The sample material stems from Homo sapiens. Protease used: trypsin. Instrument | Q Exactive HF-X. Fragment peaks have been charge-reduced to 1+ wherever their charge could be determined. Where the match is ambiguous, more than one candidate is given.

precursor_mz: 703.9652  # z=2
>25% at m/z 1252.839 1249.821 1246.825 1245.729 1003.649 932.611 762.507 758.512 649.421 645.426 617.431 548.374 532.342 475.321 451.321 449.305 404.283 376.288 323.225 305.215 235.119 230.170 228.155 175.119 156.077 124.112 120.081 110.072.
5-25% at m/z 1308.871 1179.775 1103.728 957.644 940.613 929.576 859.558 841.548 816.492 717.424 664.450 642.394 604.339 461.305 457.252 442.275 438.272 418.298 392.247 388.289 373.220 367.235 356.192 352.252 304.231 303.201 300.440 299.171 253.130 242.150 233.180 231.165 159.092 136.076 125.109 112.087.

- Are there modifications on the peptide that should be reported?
  Yes, list a TMTpro tag on the N-terminus and a TMTpro tag on K7.

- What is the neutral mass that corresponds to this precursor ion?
  1405.916 Da, obtained as 2 × (m/z − 1.00728).

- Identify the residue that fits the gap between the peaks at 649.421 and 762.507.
  The spacing comes out at 113.086. That corresponds to leucine or isoleucine (L/I), residue mass 113.084.

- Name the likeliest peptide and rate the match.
  (+304.21)-NLLITPK(+304.21) [probable, 90%]

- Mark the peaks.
  305.215: intact tag | 451.321: y1 | 532.342: b2 | 548.374: y2 | 617.431: a3 | 645.426: b3 | 649.421: y3 | 758.512: b4 | 762.507: y4 | 841.548: b5-H2O | 859.558: b5